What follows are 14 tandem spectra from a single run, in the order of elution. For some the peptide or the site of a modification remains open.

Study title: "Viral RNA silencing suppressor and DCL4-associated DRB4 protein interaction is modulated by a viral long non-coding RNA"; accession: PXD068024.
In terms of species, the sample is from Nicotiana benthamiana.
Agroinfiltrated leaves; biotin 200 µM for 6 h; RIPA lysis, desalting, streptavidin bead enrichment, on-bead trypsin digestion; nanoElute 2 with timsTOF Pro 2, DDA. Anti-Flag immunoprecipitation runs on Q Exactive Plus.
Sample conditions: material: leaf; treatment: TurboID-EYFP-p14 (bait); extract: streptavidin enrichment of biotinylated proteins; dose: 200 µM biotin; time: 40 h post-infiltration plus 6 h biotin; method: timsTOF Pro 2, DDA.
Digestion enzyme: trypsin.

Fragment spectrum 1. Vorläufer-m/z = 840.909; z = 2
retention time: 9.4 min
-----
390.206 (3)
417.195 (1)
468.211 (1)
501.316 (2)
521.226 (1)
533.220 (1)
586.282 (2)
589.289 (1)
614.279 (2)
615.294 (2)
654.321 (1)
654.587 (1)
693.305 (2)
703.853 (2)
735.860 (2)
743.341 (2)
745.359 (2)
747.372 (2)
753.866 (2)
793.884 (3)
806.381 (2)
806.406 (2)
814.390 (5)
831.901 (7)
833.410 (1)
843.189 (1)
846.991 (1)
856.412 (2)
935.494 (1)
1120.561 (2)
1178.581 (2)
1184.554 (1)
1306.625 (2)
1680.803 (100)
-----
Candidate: SSTVEGADKLSTDQSR - high, 90%
Peak assignments:
m/z 390.21: y3
m/z 589.29: y11^2
m/z 614.28: b7-18
m/z 693.31: y6
m/z 745.36: y14-17^2
m/z 753.87: y14^2
m/z 806.41: y7
m/z 831.90: p-18^2
m/z 1120.56: y10
m/z 1306.63: y12

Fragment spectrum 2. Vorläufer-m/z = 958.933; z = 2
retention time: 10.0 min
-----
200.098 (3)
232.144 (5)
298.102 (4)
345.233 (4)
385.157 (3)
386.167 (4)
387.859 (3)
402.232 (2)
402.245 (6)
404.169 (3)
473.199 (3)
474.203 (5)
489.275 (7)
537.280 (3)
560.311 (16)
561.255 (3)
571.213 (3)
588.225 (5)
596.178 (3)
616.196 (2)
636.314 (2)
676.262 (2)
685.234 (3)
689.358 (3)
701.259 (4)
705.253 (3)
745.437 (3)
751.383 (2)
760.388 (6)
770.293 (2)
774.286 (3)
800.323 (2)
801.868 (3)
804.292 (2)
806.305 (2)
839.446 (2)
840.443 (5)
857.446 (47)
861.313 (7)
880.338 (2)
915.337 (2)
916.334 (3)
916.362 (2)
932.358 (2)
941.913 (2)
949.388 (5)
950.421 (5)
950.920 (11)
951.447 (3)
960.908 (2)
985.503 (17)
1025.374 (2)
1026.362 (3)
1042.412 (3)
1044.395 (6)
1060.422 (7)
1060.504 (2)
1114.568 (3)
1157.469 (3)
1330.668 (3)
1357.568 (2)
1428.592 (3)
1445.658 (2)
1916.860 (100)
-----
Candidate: no peptide assigned

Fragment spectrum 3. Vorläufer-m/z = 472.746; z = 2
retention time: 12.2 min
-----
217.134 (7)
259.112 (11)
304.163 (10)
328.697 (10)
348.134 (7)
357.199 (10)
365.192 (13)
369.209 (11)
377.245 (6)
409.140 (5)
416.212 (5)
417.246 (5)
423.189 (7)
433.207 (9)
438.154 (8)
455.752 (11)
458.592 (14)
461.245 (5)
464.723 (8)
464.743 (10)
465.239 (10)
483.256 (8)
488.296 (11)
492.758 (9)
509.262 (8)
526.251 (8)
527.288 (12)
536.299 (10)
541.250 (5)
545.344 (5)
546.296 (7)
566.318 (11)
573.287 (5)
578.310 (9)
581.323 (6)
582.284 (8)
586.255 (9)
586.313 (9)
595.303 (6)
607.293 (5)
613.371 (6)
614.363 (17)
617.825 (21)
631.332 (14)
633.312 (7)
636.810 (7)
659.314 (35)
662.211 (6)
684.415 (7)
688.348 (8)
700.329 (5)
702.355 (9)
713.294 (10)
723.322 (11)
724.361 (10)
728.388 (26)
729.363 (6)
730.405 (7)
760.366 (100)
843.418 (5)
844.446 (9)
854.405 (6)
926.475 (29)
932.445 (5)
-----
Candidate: VDDPVIER at M+2 - moderate, 75%
Peak assignments:
m/z 304.16: y2
m/z 417.25: y3
m/z 526.25: b5
m/z 613.37: y5
m/z 728.39: y6
m/z 843.42: y7

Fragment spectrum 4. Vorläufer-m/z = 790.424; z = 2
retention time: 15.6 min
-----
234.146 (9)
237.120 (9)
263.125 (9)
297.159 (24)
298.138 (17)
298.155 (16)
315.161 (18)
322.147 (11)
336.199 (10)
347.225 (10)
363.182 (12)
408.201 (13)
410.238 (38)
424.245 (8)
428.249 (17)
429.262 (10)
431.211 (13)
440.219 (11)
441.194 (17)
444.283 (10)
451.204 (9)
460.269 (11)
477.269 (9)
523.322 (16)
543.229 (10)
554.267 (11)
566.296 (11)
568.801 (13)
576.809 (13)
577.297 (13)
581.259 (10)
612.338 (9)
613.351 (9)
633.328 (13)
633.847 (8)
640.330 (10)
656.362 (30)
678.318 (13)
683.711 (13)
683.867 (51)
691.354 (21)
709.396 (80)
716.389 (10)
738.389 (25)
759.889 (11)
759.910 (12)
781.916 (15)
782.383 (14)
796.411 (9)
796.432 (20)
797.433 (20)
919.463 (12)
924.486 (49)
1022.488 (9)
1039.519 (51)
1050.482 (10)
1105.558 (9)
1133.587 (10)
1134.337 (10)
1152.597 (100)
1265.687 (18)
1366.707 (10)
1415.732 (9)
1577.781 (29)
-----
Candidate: no confident match

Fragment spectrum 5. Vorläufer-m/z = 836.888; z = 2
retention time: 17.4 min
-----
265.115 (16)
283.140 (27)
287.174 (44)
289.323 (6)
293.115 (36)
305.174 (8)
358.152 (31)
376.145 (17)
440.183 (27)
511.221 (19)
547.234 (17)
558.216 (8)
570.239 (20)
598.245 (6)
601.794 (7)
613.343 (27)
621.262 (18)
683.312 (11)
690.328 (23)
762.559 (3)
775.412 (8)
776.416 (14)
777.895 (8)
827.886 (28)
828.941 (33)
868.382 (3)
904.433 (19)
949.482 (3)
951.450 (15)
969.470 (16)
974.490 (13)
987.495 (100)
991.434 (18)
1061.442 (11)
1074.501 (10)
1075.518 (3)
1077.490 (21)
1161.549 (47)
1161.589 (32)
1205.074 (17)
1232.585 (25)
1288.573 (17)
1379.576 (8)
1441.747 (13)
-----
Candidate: EYFASSPDYGHLASK at M+1 - high, 90%
Peak assignments:
m/z 265.12: a2
m/z 287.17: y3-18
m/z 293.12: b2
m/z 358.15: int(YGH)
m/z 440.18: b3
m/z 511.22: b4
m/z 598.25: b5
m/z 683.31: int(PDYGHL)
m/z 690.33: y13^2
m/z 775.41: y7
m/z 776.42: y7 isotope
m/z 827.89: p-17^2
m/z 969.47: y9-18
m/z 987.50: y9
m/z 1074.50: y10
m/z 1161.55: y11
m/z 1232.59: y12

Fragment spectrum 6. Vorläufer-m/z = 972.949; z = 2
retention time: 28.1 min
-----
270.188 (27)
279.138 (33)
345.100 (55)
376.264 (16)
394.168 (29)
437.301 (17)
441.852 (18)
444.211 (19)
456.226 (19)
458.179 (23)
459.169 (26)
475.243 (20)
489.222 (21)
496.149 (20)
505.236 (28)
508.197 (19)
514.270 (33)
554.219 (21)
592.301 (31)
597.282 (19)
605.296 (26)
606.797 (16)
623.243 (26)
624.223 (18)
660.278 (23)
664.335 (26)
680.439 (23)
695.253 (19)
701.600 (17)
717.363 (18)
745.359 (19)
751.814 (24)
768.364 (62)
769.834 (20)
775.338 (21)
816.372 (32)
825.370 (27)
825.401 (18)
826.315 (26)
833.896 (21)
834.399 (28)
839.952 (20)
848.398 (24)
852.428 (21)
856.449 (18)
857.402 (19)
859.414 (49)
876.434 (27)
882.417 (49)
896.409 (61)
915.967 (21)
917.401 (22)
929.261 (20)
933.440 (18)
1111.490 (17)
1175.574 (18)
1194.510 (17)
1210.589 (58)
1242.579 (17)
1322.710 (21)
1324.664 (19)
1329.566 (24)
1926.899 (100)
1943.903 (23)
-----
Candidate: MVIMIESDQGAYTAEER at M+2 - moderate, 65%
Peak assignments:
m/z 475.24: b4
m/z 605.30: y5
m/z 717.36: b6
m/z 768.36: y6
m/z 896.41: y8

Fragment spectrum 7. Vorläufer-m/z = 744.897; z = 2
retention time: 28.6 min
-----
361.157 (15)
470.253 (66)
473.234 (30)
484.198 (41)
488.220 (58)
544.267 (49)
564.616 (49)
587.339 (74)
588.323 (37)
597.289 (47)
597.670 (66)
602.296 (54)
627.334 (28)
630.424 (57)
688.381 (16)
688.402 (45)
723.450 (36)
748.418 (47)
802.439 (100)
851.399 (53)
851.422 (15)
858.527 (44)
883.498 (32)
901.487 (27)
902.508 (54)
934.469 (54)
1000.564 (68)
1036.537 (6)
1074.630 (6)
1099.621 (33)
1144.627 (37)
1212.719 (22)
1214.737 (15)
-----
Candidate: C(cam)DIVVVNTPLTEK at M+1 - very high, 99%
Peak assignments:
m/z 361.16: a3
m/z 488.22: b4
m/z 587.34: y5
m/z 688.38: y6
m/z 802.44: y7
m/z 883.50: y8-18
m/z 901.49: y8
m/z 1000.56: y9
m/z 1099.62: y10
m/z 1212.72: y11

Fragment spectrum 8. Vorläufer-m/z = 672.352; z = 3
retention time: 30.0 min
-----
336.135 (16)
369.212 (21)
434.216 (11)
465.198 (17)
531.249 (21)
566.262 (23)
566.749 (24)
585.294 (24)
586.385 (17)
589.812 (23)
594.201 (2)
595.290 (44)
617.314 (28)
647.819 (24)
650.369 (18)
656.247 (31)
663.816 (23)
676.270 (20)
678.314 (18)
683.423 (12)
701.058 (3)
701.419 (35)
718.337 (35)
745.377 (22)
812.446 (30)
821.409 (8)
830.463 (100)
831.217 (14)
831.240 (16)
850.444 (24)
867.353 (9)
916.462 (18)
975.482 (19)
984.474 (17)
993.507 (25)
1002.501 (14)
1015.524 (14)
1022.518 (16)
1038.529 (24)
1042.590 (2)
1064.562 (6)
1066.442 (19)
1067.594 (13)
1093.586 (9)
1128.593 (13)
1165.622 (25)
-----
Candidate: AISAAHVEATSFEN(deam)GIGLVK - high, 85%
Peak assignments:
m/z 465.20: int(TSFE)
m/z 586.39: y6
m/z 650.37: b7
m/z 701.42: y7
m/z 812.45: y8-18
m/z 830.46: y8
m/z 850.44: b9
m/z 1038.53: b11
m/z 1064.56: y10
m/z 1165.62: y11

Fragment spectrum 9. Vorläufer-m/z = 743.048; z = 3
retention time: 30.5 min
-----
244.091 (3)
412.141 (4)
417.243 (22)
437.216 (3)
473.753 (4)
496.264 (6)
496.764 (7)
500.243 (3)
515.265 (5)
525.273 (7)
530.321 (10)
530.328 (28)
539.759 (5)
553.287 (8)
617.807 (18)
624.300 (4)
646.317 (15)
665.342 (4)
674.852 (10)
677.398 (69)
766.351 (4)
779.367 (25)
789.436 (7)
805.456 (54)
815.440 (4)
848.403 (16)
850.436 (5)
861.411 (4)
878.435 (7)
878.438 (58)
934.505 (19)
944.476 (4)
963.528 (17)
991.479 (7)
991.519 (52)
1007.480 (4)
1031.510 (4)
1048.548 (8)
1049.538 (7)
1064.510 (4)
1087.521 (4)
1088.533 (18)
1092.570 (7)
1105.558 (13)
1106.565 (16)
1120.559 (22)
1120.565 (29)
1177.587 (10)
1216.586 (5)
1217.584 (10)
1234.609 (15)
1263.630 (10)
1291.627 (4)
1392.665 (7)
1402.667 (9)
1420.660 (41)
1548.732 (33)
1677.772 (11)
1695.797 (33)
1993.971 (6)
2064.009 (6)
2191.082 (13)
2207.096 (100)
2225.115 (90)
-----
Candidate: LKSVWGFSSNENAQASPYIK at M+1 - very low, 30%
Peak assignments:
m/z 496.26: y9^2
m/z 496.76: b9^2
m/z 617.81: y11^2
m/z 991.52: y9
m/z 1031.51: b19-18^2
m/z 1106.57: b10
m/z 1120.57: y10
m/z 1216.59: y11-18
m/z 1217.58: b11-18
m/z 1234.61: y11
m/z 1402.67: b13-18
m/z 1548.73: b14

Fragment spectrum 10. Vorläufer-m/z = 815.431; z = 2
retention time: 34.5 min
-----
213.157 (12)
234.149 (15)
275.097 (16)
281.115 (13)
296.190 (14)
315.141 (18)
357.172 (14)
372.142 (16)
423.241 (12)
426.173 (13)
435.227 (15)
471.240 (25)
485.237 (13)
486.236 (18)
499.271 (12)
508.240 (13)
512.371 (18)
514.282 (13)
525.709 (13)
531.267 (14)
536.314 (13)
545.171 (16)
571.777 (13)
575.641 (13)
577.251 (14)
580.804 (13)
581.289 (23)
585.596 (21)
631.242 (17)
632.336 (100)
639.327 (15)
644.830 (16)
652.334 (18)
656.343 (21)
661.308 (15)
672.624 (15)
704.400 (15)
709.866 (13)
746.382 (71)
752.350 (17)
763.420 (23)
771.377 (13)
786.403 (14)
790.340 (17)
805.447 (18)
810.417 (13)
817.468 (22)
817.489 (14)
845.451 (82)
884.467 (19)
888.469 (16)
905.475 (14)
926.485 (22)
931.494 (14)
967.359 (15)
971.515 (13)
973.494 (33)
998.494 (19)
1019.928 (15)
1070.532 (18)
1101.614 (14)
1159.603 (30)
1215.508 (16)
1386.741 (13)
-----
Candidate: DLSTNKWEAVTIPR - very low, 20%; alternatively LVVSDPDSILN(deam)SLTR - very low, 15%
The evidence is split between these peptides.
Peak assignments for the leading candidate:
m/z 971.52: y8

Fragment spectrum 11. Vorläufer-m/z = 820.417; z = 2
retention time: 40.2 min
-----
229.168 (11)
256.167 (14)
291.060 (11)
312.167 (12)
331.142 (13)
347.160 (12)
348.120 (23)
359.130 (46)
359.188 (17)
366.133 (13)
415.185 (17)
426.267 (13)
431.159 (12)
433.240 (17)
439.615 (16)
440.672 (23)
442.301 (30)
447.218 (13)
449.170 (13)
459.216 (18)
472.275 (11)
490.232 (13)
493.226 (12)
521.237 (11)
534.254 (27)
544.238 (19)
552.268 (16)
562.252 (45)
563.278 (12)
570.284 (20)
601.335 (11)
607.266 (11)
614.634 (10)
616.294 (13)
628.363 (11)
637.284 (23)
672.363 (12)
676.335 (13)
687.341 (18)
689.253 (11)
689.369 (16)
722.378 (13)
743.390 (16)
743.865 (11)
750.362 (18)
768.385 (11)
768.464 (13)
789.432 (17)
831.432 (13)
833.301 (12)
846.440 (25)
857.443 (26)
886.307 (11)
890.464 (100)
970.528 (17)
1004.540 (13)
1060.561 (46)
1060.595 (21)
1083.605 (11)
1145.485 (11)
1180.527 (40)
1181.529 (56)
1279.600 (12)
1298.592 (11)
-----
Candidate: YDSTLGIFDADVKPV - very high, 99%
Peak assignments:
m/z 348.12: b3-18
m/z 359.19: int(STLG)
m/z 366.13: b3
m/z 442.30: y4
m/z 449.17: b4-18
m/z 562.25: b5-18
m/z 628.36: y6
m/z 637.28: b6
m/z 672.36: y13-18^2
m/z 743.39: y7
m/z 750.36: b7
m/z 890.46: y8
m/z 1060.56: y10
m/z 1180.53: b11-18
m/z 1181.53: b11-18 isotope

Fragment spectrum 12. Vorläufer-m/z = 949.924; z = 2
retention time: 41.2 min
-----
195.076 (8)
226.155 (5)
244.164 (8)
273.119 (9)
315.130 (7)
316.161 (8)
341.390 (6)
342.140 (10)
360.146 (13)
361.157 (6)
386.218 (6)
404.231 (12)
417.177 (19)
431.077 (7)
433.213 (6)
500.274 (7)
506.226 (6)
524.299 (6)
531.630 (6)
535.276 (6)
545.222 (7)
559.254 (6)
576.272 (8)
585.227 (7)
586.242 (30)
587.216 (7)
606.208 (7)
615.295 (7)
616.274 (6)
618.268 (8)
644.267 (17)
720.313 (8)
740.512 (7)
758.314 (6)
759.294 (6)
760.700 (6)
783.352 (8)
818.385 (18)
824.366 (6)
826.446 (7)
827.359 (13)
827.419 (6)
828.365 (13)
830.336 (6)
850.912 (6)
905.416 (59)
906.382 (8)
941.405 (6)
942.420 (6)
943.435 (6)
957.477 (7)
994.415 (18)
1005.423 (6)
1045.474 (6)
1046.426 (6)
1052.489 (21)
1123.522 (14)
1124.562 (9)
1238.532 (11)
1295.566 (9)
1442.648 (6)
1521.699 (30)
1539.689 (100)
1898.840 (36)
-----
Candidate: SSANPFGDAFSGPEMWAK - very high, 99%
Peak assignments:
m/z 273.12: int(SAN)
m/z 342.14: b4-18
m/z 360.15: b4
m/z 386.22: y3-18
m/z 404.23: y3
m/z 417.18: int(PFGD)
m/z 535.28: y4
m/z 644.27: b7-17
m/z 758.31: b8-18
m/z 759.29: b8-17
m/z 818.39: y7
m/z 827.36: y15^2
m/z 830.34: b9-17
m/z 905.42: y8
m/z 941.41: p-17^2
m/z 994.42: b10
m/z 1052.49: y9
m/z 1123.52: y10
m/z 1238.53: y11
m/z 1295.57: y12
m/z 1442.65: y13
m/z 1521.70: y14-18
m/z 1539.69: y14
m/z 1898.84: p

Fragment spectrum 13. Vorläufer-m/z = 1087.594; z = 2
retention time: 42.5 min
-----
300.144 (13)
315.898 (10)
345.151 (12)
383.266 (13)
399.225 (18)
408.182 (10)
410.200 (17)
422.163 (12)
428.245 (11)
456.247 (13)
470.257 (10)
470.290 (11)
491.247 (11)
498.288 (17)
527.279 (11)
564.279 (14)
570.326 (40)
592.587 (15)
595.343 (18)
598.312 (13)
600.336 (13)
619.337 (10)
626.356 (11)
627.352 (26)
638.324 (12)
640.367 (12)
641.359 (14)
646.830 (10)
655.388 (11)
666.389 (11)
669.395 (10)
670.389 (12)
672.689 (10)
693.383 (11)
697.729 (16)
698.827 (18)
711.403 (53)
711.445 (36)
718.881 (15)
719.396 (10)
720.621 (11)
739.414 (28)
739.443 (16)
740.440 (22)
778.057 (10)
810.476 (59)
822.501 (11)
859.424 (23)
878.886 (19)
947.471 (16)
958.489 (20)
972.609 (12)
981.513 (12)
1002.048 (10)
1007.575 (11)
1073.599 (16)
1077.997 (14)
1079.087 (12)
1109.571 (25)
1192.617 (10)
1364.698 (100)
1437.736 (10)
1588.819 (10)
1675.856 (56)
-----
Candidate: VIADVAGLAPGTGTLTVFTNEK - high, 90%
Peak assignments:
m/z 399.23: b4
m/z 491.25: y4
m/z 498.29: b5
m/z 626.36: b7
m/z 638.32: y5
m/z 711.45: a8
m/z 739.44: b8
m/z 810.48: b9
m/z 981.51: y20^2
m/z 1079.09: p-17^2
m/z 1109.57: y10
m/z 1192.62: y11-18
m/z 1364.70: y13
m/z 1588.82: y16-17

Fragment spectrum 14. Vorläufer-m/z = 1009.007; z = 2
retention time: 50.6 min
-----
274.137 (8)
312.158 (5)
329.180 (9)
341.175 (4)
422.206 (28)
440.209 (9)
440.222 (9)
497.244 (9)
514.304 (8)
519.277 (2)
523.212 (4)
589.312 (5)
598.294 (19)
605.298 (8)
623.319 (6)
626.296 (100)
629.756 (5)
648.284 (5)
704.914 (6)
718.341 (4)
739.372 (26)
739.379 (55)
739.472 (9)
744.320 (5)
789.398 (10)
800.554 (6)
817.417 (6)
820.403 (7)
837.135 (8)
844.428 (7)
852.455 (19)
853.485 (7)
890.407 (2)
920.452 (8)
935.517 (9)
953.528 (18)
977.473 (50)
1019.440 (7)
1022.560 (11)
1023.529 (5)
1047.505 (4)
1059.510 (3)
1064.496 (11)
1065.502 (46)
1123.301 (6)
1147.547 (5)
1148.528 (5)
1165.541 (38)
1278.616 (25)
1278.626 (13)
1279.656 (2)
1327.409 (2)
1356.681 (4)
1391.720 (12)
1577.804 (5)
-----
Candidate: INTQ(-nh3)WLLTSGTTEANAWK - low, 55%; alternatively IN(-nh3)TQWLLTSGTTEANAWK - very low, 15%
The peaks do not settle the modification site.
Peak assignments for the leading candidate:
m/z 312.16: b3-17
m/z 329.18: b3
m/z 422.21: b4-18
m/z 440.21: b4
m/z 514.30: int(WLLT)
m/z 589.31: y5
m/z 598.29: a5
m/z 626.30: b5
m/z 718.34: y6
m/z 739.38: b6
m/z 789.40: y14^2
m/z 852.46: b7
m/z 920.45: y8
m/z 935.52: b8-18
m/z 953.53: b8
m/z 977.47: y9
m/z 1023.53: b9-17
m/z 1064.50: y10
m/z 1147.55: y11-18
m/z 1148.53: y11-17
m/z 1165.54: y11
m/z 1278.63: y12
m/z 1391.72: y13
m/z 1577.80: y14